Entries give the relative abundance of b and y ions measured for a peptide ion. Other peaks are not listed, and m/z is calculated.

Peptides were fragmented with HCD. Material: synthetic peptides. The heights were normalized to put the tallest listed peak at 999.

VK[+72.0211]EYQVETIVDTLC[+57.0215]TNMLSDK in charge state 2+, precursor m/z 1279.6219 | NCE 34
> mass 147.113, rel 307, id y(1)
> mass 262.140, rel 137, id y(2)
> mass 300.192, rel 999, id b(2)
> mass 349.172, rel 232, id y(3)
> mass 429.234, rel 883, id b(3)
> mass 462.256, rel 161, id y(4)
> mass 592.298, rel 149, id b(4)
> mass 593.296, rel 246, id y(5)
> mass 707.339, rel 288, id y(6)
> mass 720.356, rel 238, id b(5)
> mass 808.387, rel 320, id y(7)

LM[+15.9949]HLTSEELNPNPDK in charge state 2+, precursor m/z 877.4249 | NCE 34
> mass 147.113, rel 252, id y(1)
> mass 261.127, rel 92, id b(2)
> mass 262.140, rel 64, id y(2)
> mass 359.193, rel 810, id y(3)
> mass 398.186, rel 534, id b(3)
> mass 473.235, rel 80, id y(4)
> mass 511.270, rel 172, id b(4)
> mass 570.288, rel 836, id y(5)
> mass 612.317, rel 64, id b(5)
> mass 684.331, rel 235, id y(6)
> mass 747.365, rel 341, id y(13) 2+
> mass 797.415, rel 88, id y(7)
> mass 957.435, rel 141, id b(8)
> mass 1055.500, rel 165, id y(9)
> mass 1142.532, rel 340, id y(10)
> mass 1184.562, rel 183, id b(10)
> mass 1243.580, rel 999, id y(11)
> mass 1356.664, rel 315, id y(12)
> mass 1395.657, rel 77, id b(12)
> mass 1493.723, rel 224, id y(13)

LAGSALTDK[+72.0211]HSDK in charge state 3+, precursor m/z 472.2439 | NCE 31
> mass 147.113, rel 999, id y(1)
> mass 185.128, rel 497, id b(2)
> mass 329.182, rel 69, id b(4)
> mass 343.677, rel 27, id y(5) 2+
> mass 349.172, rel 54, id y(3)
> mass 401.190, rel 19, id y(6) 2+
> mass 465.251, rel 44, id b(9) 2+
> mass 486.231, rel 31, id y(4)
> mass 543.775, rel 86, id y(9) 2+
> mass 577.296, rel 78, id b(11) 2+
> mass 587.291, rel 54, id y(10) 2+
> mass 615.802, rel 202, id y(11) 2+
> mass 686.347, rel 118, id y(5)
> mass 801.374, rel 113, id y(6)
> mass 902.421, rel 304, id y(7)
> mass 1015.505, rel 57, id y(8)
> mass 1230.596, rel 21, id y(11)

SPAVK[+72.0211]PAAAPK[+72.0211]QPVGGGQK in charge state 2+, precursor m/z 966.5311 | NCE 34
> mass 185.092, rel 219, id b(2)
> mass 256.129, rel 965, id b(3)
> mass 332.193, rel 23, id y(3)
> mass 355.198, rel 501, id b(4)
> mass 389.214, rel 71, id y(4)
> mass 446.236, rel 235, id y(5)
> mass 555.314, rel 276, id b(5)
> mass 642.357, rel 900, id y(7)
> mass 770.416, rel 83, id y(8)
> mass 789.436, rel 41, id y(15) 2+
> mass 794.441, rel 30, id b(8)
> mass 865.478, rel 68, id b(9)
> mass 970.532, rel 28, id y(9)
> mass 1067.584, rel 792, id y(10)
> mass 1138.621, rel 251, id y(11)
> mass 1209.659, rel 113, id y(12)
> mass 1280.696, rel 66, id y(13)
> mass 1377.749, rel 999, id y(14)
> mass 1577.865, rel 85, id y(15)

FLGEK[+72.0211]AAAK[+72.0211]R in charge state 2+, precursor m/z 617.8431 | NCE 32
> mass 175.119, rel 503, id y(1)
> mass 261.160, rel 333, id b(2)
> mass 318.181, rel 109, id b(3)
> mass 375.235, rel 161, id y(2)
> mass 394.735, rel 152, id y(6) 2+
> mass 446.272, rel 235, id y(3)
> mass 447.224, rel 71, id b(4)
> mass 459.256, rel 84, id y(7) 2+
> mass 487.767, rel 27, id y(8) 2+
> mass 544.309, rel 47, id y(9) 2+
> mass 588.346, rel 976, id y(5)
> mass 647.340, rel 27, id b(5)
> mass 718.377, rel 11, id b(6)
> mass 788.462, rel 445, id y(6)
> mass 917.505, rel 120, id y(7)
> mass 974.527, rel 999, id y(8)
> mass 1087.611, rel 97, id y(9)

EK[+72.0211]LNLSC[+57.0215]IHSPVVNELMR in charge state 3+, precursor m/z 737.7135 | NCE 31
> mass 175.119, rel 999, id y(1)
> mass 210.125, rel 10, id y(3) 2+
> mass 222.129, rel 10, id b(3) 2+
> mass 279.150, rel 41, id b(4) 2+
> mass 330.166, rel 460, id b(2)
> mass 419.243, rel 94, id y(3)
> mass 443.250, rel 104, id b(3)
> mass 479.263, rel 62, id y(8) 2+
> mass 522.779, rel 3, id y(9) 2+
> mass 557.293, rel 110, id b(4)
> mass 591.308, rel 160, id y(10) 2+
> mass 647.850, rel 42, id y(11) 2+
> mass 662.329, rel 121, id y(5)
> mass 727.866, rel 37, id y(12) 2+
> mass 757.409, rel 21, id b(6)
> mass 761.397, rel 88, id y(6)
> mass 775.406, rel 11, id b(13) 2+
> mass 860.466, rel 66, id y(7)
> mass 884.945, rel 7, id y(15) 2+
> mass 896.949, rel 82, id b(15) 2+
> mass 953.491, rel 20, id b(16) 2+
> mass 957.519, rel 713, id y(8)
> mass 1044.551, rel 385, id y(9)
> mass 1181.609, rel 306, id y(10)
> mass 1254.615, rel 32, id b(10)
> mass 1294.694, rel 51, id y(11)

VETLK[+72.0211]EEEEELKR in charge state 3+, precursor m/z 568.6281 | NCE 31
> mass 175.119, rel 999, id y(1)
> mass 229.118, rel 331, id b(2)
> mass 303.214, rel 43, id y(2)
> mass 322.187, rel 17, id b(5) 2+
> mass 330.166, rel 313, id b(3)
> mass 416.298, rel 62, id y(3)
> mass 443.250, rel 703, id b(4)
> mass 451.229, rel 143, id b(7) 2+
> mass 466.738, rel 53, id y(7) 2+
> mass 531.259, rel 24, id y(8) 2+
> mass 545.341, rel 79, id y(4)
> mass 631.317, rel 260, id y(9) 2+
> mass 674.383, rel 59, id y(5)
> mass 687.859, rel 161, id y(10) 2+
> mass 738.383, rel 163, id y(11) 2+
> mass 765.383, rel 62, id b(12) 2+
> mass 802.904, rel 80, id y(12) 2+
> mass 803.426, rel 91, id y(6)
> mass 901.451, rel 8, id b(7)
> mass 932.468, rel 115, id y(7)
> mass 1061.511, rel 158, id y(8)
> mass 1261.627, rel 153, id y(9)

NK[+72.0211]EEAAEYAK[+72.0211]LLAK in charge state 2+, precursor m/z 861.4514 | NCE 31
> mass 147.113, rel 146, id y(1)
> mass 218.150, rel 171, id y(2)
> mass 315.166, rel 999, id b(2)
> mass 331.234, rel 144, id y(3)
> mass 444.209, rel 364, id b(3)
> mass 444.318, rel 156, id y(4)
> mass 504.219, rel 2, id b(8) 2+
> mass 504.292, rel 30, id y(8) 2+
> mass 573.251, rel 117, id b(4)
> mass 575.329, rel 6, id y(10) 2+
> mass 639.796, rel 31, id b(10) 2+
> mass 644.289, rel 32, id b(5)
> mass 644.434, rel 108, id y(5)
> mass 704.372, rel 21, id y(12) 2+
> mass 715.326, rel 62, id b(6)
> mass 715.471, rel 121, id y(6)
> mass 878.535, rel 156, id y(7)
> mass 1007.432, rel 14, id b(8)
> mass 1007.577, rel 216, id y(8)
> mass 1078.614, rel 218, id y(9)
> mass 1149.651, rel 181, id y(10)
> mass 1278.585, rel 37, id b(10)
> mass 1278.694, rel 166, id y(11)
> mass 1391.669, rel 11, id b(11)
> mass 1407.737, rel 200, id y(12)
> mass 1504.753, rel 7, id b(12)
> mass 1607.853, rel 4, id y(13)

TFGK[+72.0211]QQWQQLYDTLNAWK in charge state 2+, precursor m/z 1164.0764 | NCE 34
> mass 147.113, rel 752, id y(1)
> mass 249.123, rel 683, id b(2)
> mass 306.145, rel 291, id b(3)
> mass 333.192, rel 999, id y(2)
> mass 404.229, rel 787, id y(3)
> mass 506.261, rel 489, id b(4)
> mass 518.272, rel 741, id y(4)
> mass 631.356, rel 432, id y(5)
> mass 634.320, rel 375, id b(5)
> mass 732.404, rel 685, id y(6)
> mass 762.378, rel 435, id b(6)
> mass 847.420, rel 755, id y(13) 2+
> mass 847.431, rel 755, id y(7)
> mass 948.457, rel 342, id b(7)
> mass 1010.494, rel 625, id y(8)
> mass 1011.508, rel 383, id y(15) 2+
> mass 1123.578, rel 630, id y(9)
> mass 1251.637, rel 445, id y(10)
> mass 1565.775, rel 468, id y(12)

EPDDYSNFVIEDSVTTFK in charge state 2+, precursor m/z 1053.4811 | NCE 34
> mass 147.113, rel 469, id y(1)
> mass 294.181, rel 633, id y(2)
> mass 395.229, rel 426, id y(3)
> mass 496.277, rel 999, id y(4)
> mass 682.377, rel 449, id y(6)
> mass 797.404, rel 465, id y(7)
> mass 926.447, rel 692, id y(8)
> mass 1039.531, rel 897, id y(9)
> mass 1138.599, rel 543, id y(10)
> mass 1285.667, rel 444, id y(11)
> mass 1486.742, rel 256, id y(13)

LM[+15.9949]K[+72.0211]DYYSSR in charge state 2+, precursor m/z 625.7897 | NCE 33
> mass 175.119, rel 591, id y(1)
> mass 261.127, rel 119, id b(2)
> mass 262.151, rel 74, id y(2)
> mass 349.183, rel 236, id y(3)
> mass 461.243, rel 54, id b(3)
> mass 495.730, rel 85, id y(7) 2+
> mass 512.246, rel 205, id y(4)
> mass 569.248, rel 139, id y(8) 2+
> mass 576.270, rel 60, id b(4)
> mass 675.310, rel 503, id y(5)
> mass 790.337, rel 581, id y(6)
> mass 990.453, rel 999, id y(7)
> mass 1137.488, rel 65, id y(8)

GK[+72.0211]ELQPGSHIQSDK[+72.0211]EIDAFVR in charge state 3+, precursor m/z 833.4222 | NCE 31
> mass 175.119, rel 238, id y(1)
> mass 258.145, rel 910, id b(2)
> mass 274.187, rel 101, id y(2)
> mass 387.187, rel 787, id b(3)
> mass 421.256, rel 107, id y(3)
> mass 435.222, rel 4, id b(8) 2+
> mass 492.293, rel 246, id y(4)
> mass 500.271, rel 167, id b(4)
> mass 525.285, rel 18, id y(8) 2+
> mass 607.320, rel 133, id y(5)
> mass 720.404, rel 386, id y(6)
> mass 725.383, rel 23, id b(6)
> mass 815.415, rel 307, id y(13) 2+
> mass 825.410, rel 169, id b(14) 2+
> mass 849.446, rel 40, id y(7)
> mass 887.442, rel 49, id y(15) 2+
> mass 935.968, rel 999, id y(16) 2+
> mass 999.998, rel 14, id y(17) 2+
> mass 1039.505, rel 14, id b(18) 2+
> mass 1049.563, rel 122, id y(8)
> mass 1056.540, rel 23, id y(18) 2+
> mass 1121.061, rel 117, id y(19) 2+
> mass 1162.574, rel 23, id b(20) 2+
> mass 1164.589, rel 85, id y(9)
> mass 1247.638, rel 7, id b(11)
> mass 1251.622, rel 143, id y(10)
> mass 1379.680, rel 208, id y(11)
> mass 1449.697, rel 12, id b(13)
> mass 1492.764, rel 53, id y(12)
> mass 1629.823, rel 27, id y(13)
> mass 1870.929, rel 16, id y(16)

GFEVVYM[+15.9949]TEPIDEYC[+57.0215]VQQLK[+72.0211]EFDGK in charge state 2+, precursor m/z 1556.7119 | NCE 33
> mass 204.134, rel 341, id y(2)
> mass 205.097, rel 511, id b(2)
> mass 319.161, rel 260, id y(3)
> mass 334.140, rel 999, id b(3)
> mass 433.208, rel 572, id b(4)
> mass 466.230, rel 293, id y(4)
> mass 532.277, rel 251, id b(5)
> mass 795.388, rel 590, id y(6)
> mass 1164.589, rel 256, id y(9)